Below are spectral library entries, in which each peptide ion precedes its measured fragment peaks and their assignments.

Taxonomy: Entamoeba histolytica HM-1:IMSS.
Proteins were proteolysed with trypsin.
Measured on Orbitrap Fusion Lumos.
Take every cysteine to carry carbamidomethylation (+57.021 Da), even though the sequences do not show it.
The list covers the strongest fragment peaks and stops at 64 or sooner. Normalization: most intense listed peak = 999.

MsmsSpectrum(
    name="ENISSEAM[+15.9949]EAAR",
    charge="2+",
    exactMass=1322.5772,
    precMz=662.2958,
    msms=[(157.06, 24), (158.09, 20, "y1-NH3"), (166.05, 20), (173.13, 38, "internal-IS-CO"), (175.12, 129, "y1"), (181.06, 40), (183.11, 32, "internal-IS-H2O"), (199.07, 154, "internal-SE-H2O"), (200.14, 82, "internal-NI-CO"), (201.12, 66, "internal-IS"), (209.06, 59), (216.10, 94, "a2"), (217.08, 27, "internal-SE"), (226.08, 544, "b2-H2O"), (227.07, 79, "b2-NH3"), (228.13, 20, "internal-NI"), (244.09, 988, "b2"), (244.21, 23), (246.16, 81, "y2"), (286.10, 47), (294.14, 143), (298.14, 22), (311.17, 226), (312.15, 22), (317.19, 117, "y3"), (329.18, 31, "a3"), (339.17, 130, "b3-H2O"), (340.15, 30, "b3-NH3"), (357.18, 114, "b3"), (381.18, 36), (391.16, 25), (408.19, 61), (409.17, 77), (426.20, 133, "b4-H2O"), (446.24, 104, "y4"), (466.20, 24), (475.21, 28, "y9-H2O 2+"), (484.21, 22, "y9 2+"), (529.27, 91, "y5-CH4SO"), (540.76, 19, "y10 2+"), (593.27, 138, "y5"), (599.35, 23), (600.31, 228, "y6-CH4SO"), (664.31, 310, "y6"), (711.34, 27), (729.35, 160, "y7-CH4SO"), (775.34, 32, "y7-H2O"), (793.35, 234, "y7"), (798.37, 32), (816.38, 408, "y8-CH4SO"), (862.37, 43, "y8-H2O"), (867.39, 33), (880.38, 490, "y8"), (885.41, 45), (903.42, 869, "y9-CH4SO"), (931.39, 57), (949.40, 68, "y9-H2O"), (950.40, 28, "y9-NH3"), (967.41, 999, "y9"), (977.40, 20), (1016.50, 162, "y10-CH4SO"), (1080.50, 193, "y10"), (1141.51, 20), (1205.51, 32)]
)
Conf.: firm

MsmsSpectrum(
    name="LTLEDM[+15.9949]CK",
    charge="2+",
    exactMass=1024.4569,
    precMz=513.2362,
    msms=[(110.07, 306), (114.10, 73), (120.08, 242), (125.11, 83), (129.10, 431, "y1-H2O"), (130.09, 157, "y1-NH3"), (133.04, 53, "imm C(cam)"), (136.08, 437), (141.07, 58), (142.12, 311), (147.11, 298, "y1"), (152.11, 177), (158.09, 156), (159.11, 73), (169.13, 132), (173.13, 51), (175.12, 240), (178.09, 69), (186.09, 107), (187.14, 999, "a2"), (195.09, 49), (197.13, 253, "b2-H2O"), (215.14, 523, "b2"), (221.14, 61), (223.11, 978), (234.14, 55), (243.13, 65), (244.17, 117), (244.21, 650), (246.16, 112), (251.10, 61), (299.17, 71), (300.20, 271), (307.14, 211, "y2"), (310.21, 52, "b3-H2O"), (340.20, 52), (390.18, 97, "y3-CH4SO"), (406.17, 71, "y6 2+"), (454.18, 216, "y3"), (459.15, 59), (488.28, 126), (496.29, 58), (505.21, 164, "y4-CH4SO"), (569.20, 308, "y4"), (616.24, 71), (634.25, 173, "y5-CH4SO"), (660.33, 205), (679.34, 62), (680.24, 130, "y5-H2O"), (698.25, 587, "y5"), (726.33, 123), (747.33, 526, "y6-CH4SO"), (750.38, 58), (757.34, 75), (774.37, 176), (775.36, 523), (793.32, 53, "y6-H2O"), (811.33, 607, "y6"), (848.38, 276, "y7-CH4SO"), (858.37, 61), (888.47, 81), (896.43, 59), (912.38, 394, "y7"), (922.36, 57)]
)
Conf.: firm

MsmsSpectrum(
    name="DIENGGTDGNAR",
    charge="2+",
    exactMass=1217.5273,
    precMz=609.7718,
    msms=[(141.10, 10), (149.04, 67), (156.10, 17), (167.06, 58), (172.07, 13, "internal-NG"), (175.12, 46, "y1"), (183.11, 17), (201.12, 532, "a2"), (221.08, 143), (225.04, 45), (226.08, 30, "internal-EN-H2O"), (227.04, 10), (229.12, 129, "b2"), (239.10, 207), (241.09, 18), (244.09, 20, "internal-EN"), (244.21, 12), (246.16, 23, "y2"), (281.05, 42), (285.01, 125), (295.10, 19), (299.06, 175), (344.98, 24), (355.07, 999), (358.16, 27, "b3"), (359.03, 12), (365.17, 12, "y8-H2O 2+"), (371.10, 15), (373.08, 63), (400.99, 43), (406.14, 10), (415.04, 87), (417.22, 138, "y4"), (418.99, 92), (437.23, 12), (469.19, 16), (477.70, 12), (489.05, 32), (532.25, 76, "y5"), (557.74, 13), (573.33, 11), (633.30, 72, "y6"), (672.30, 11, "y7-H2O"), (690.32, 88, "y7"), (729.33, 11, "y8-H2O"), (747.34, 204, "y8"), (844.36, 45, "y9-NH3"), (861.38, 201, "y9"), (955.39, 15), (972.41, 35, "y10-H2O"), (973.40, 90), (990.42, 126, "y10"), (1001.39, 31), (1114.48, 22)]
)
Conf.: firm